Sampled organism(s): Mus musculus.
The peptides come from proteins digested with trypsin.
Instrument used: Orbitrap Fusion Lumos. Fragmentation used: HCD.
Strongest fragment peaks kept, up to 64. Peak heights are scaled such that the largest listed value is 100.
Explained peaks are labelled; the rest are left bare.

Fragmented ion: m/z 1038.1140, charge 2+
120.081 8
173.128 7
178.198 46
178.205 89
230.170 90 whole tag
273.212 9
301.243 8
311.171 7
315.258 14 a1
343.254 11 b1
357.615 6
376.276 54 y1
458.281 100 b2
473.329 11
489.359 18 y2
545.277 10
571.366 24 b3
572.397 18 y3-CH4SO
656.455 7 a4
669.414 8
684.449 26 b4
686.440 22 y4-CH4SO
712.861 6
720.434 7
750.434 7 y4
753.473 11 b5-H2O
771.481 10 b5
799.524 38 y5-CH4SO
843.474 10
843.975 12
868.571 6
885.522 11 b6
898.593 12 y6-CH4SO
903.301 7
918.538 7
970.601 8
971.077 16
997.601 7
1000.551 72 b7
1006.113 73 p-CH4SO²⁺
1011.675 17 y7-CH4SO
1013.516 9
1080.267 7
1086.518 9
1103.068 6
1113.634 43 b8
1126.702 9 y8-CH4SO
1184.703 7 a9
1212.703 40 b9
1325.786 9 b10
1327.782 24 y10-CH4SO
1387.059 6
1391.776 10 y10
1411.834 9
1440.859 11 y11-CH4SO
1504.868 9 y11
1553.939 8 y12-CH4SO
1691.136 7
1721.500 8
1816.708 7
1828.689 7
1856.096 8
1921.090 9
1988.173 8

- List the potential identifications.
  [TMT6plex]-LDILSNDLVINM[Oxidation]LK[TMT6plex], firm, 99%